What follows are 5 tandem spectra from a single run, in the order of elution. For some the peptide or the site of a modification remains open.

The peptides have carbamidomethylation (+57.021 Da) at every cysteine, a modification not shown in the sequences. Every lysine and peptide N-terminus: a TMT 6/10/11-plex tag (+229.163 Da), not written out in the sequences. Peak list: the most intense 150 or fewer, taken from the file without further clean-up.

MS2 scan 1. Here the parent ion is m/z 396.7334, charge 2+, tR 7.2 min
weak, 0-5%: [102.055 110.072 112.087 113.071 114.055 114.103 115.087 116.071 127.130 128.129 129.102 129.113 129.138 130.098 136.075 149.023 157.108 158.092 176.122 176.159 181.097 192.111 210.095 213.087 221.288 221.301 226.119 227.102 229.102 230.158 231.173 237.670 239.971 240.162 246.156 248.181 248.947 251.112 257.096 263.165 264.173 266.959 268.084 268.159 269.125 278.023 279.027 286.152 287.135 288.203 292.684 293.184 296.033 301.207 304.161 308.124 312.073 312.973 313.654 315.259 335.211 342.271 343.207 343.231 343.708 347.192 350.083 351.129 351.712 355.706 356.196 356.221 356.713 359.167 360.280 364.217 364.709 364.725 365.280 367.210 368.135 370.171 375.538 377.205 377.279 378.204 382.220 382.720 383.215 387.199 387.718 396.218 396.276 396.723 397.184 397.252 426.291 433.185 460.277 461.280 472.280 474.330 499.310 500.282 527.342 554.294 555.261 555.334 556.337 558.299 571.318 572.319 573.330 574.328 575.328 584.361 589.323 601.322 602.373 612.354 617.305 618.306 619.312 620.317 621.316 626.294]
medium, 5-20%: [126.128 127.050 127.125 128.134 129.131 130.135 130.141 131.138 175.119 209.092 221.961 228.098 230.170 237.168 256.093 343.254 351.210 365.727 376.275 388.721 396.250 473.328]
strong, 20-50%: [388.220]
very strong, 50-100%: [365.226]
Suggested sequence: no peptide assigned

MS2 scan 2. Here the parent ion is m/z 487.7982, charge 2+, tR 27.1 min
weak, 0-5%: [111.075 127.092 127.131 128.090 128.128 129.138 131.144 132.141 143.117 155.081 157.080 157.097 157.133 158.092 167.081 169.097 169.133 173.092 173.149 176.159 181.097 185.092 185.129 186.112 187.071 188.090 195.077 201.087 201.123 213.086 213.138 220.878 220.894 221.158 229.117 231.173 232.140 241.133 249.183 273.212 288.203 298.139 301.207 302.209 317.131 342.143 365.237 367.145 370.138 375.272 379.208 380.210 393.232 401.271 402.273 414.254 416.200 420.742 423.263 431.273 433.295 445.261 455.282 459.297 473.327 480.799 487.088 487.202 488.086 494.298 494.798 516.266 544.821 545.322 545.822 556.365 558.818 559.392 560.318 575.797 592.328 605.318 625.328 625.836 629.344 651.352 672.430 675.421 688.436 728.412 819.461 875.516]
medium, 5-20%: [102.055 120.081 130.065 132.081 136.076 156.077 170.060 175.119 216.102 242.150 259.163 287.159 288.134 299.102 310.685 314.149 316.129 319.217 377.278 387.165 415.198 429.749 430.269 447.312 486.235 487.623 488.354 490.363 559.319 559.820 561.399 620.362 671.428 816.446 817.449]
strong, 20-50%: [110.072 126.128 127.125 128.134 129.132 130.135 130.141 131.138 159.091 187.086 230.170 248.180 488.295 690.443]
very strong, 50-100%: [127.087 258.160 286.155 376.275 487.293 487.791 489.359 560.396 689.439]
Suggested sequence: unassigned

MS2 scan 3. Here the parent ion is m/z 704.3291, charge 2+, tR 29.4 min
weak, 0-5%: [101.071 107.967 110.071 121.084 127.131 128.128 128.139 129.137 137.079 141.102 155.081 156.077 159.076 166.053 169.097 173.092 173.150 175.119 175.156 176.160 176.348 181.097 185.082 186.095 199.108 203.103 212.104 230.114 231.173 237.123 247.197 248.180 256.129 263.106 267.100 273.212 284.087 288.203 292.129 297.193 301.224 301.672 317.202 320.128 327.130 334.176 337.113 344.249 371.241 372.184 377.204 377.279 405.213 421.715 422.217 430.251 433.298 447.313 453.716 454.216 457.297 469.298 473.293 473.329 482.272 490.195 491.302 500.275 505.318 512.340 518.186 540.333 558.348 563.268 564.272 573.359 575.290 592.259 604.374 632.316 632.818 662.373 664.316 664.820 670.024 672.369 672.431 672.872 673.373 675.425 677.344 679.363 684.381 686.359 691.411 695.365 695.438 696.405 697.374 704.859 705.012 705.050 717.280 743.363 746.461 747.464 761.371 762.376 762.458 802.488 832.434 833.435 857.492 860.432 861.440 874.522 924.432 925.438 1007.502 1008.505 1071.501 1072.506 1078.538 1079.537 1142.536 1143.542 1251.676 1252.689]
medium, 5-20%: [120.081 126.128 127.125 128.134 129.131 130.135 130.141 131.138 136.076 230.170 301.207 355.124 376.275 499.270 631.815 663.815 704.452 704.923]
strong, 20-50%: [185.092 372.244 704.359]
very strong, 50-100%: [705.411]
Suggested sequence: none found

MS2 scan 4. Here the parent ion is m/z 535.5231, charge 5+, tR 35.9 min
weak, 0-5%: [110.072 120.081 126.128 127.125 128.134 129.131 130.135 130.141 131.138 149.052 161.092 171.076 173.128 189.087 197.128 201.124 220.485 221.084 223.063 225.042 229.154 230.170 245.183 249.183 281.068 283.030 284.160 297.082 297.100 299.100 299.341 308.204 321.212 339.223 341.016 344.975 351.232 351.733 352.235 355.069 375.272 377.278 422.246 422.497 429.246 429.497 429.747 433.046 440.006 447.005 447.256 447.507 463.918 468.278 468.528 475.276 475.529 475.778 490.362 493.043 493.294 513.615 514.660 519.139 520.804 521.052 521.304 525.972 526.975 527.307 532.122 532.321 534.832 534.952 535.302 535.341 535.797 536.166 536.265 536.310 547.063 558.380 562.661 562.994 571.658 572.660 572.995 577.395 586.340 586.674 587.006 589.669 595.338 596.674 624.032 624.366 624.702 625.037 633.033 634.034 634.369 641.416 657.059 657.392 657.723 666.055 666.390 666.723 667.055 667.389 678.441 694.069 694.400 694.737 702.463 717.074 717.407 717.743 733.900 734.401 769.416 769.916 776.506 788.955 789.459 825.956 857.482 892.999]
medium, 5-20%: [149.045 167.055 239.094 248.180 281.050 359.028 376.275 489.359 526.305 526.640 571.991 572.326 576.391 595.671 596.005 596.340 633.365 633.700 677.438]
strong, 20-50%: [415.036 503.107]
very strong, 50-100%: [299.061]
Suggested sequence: not identified

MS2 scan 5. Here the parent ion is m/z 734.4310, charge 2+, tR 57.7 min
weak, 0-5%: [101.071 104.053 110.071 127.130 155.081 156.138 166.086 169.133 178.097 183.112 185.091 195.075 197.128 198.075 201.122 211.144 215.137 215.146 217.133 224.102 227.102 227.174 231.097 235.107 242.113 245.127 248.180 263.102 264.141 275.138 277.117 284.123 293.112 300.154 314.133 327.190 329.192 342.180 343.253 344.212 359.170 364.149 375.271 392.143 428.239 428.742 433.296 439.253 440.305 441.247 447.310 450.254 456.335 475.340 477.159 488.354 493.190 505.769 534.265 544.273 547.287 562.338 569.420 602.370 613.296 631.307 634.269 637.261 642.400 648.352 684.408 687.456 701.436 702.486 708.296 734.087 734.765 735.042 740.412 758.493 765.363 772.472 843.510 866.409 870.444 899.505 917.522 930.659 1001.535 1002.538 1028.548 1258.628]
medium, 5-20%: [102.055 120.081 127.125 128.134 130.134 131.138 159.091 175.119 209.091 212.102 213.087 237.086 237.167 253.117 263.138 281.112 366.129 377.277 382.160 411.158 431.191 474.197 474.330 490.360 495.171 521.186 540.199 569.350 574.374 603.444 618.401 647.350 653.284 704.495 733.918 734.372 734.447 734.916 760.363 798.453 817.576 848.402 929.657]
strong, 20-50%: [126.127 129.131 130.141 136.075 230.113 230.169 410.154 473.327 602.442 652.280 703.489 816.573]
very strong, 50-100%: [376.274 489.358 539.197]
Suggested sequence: unidentified

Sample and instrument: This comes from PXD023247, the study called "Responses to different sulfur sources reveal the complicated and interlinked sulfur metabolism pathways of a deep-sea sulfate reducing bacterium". The sample analysed here came from Oceanidesulfovibrio marinus. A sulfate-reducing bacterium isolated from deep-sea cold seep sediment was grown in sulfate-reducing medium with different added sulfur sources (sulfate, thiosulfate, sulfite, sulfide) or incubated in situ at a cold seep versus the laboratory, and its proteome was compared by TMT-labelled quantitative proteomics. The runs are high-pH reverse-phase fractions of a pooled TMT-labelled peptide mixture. Sample details: run type: fraction series; strain: CS1; material: cells. Digestion was done with trypsin. The instrument was Q Exactive Plus, and the fragmentation method was HCD.